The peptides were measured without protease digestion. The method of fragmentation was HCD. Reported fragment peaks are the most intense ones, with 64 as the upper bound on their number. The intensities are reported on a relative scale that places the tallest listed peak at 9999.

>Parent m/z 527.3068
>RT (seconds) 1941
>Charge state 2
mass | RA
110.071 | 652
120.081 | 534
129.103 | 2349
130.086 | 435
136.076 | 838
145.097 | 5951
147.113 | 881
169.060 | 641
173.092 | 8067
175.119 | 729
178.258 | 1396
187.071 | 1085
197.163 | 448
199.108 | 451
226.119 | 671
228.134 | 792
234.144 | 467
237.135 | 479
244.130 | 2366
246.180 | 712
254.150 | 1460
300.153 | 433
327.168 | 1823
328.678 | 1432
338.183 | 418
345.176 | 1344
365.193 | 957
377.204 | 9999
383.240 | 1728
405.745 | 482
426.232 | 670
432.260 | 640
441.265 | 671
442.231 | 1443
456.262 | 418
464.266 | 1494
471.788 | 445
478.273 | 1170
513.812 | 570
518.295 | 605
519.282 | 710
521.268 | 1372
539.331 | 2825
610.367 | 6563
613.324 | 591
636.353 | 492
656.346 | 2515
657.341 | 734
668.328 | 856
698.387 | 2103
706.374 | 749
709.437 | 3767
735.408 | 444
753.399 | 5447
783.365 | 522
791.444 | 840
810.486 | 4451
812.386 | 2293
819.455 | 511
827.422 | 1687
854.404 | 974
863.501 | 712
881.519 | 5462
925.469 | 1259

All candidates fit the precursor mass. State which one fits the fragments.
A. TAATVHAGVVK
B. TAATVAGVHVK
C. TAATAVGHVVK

TAATVAGVHVK, listed as B.

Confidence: confident, 99%
Peak identities: {"110.07": "imm(H)", "129.10": "y_1-H2O", "130.09": "y_1-NH3", "145.10": "a_2", "147.11": "y_1", "173.09": "b_2", "226.12": "b_3-H2O", "228.13": "internal-VAG", "237.14": "internal-VH", "244.13": "b_3", "246.18": "y_2", "327.17": "b_4-H2O", "345.18": "b_4", "365.19": "internal-AGVH", "383.24": "y_3", "405.75": "y_8++", "426.23": "b_5-H2O", "432.26": "y_9-H2O++", "441.27": "y_9++", "539.33": "y_5", "610.37": "y_6", "709.44": "y_7", "810.49": "y_8", "881.52": "y_9"}